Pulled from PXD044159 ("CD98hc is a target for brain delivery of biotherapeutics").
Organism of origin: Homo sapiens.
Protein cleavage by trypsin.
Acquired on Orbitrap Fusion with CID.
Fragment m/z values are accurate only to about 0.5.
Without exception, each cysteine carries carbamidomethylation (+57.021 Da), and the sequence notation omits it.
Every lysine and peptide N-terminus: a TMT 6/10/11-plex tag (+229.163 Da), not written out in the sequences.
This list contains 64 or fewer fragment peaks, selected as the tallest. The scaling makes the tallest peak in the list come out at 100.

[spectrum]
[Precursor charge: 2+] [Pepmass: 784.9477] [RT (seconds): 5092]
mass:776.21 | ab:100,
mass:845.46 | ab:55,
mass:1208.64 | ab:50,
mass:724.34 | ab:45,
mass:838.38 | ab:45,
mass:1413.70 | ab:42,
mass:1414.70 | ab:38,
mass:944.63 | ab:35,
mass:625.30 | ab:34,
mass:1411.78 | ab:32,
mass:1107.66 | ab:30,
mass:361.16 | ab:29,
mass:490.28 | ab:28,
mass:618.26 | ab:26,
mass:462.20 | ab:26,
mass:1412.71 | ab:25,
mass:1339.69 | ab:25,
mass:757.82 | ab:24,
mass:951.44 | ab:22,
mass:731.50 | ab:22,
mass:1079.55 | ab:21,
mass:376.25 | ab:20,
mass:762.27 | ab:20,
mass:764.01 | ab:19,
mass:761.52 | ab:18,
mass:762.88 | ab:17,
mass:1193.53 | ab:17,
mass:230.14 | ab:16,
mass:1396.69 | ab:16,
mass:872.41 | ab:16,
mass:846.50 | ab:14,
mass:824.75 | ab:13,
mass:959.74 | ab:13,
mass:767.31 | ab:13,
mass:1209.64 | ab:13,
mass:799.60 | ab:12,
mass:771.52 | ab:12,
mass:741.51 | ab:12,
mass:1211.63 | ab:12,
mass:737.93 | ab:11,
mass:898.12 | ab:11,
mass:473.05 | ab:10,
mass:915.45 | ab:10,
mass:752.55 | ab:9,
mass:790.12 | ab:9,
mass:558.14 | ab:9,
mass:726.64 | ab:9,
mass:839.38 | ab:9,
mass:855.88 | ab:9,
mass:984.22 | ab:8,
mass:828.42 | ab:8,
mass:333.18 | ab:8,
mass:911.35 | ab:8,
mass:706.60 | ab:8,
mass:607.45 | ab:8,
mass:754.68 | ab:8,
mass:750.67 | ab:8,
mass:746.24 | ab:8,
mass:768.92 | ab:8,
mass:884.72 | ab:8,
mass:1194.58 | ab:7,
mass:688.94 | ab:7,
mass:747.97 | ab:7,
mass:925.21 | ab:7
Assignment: TYETNLEIK
How sure: 85%
Other contenders: another sequence or form (15%)
Modified residues: only the fixed ones | Molecular formula: C65[13C]8H119N13[15N]2O22 | Calculated mass: 1567.8863 Da | Mass error: -3.5 ppm | Bonds covered: 4 of 8 | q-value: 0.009 | Protein: NACHT, LRR and PYD domains-containing protein 7 (NLRP7, Q8WX94) | Protein positions: 940-948 | Measured neutral mass: 1567.881 Da
Peaks accounted for: parent-18^2 (776.21), y5 (845.46), b4 (724.34), b5 (838.38), y3 (618.26), b6 (951.44), y4 (731.50), y1 (376.25), b8 (1193.53), y5+i (846.50), b5+i (839.38), b8+i (1194.58)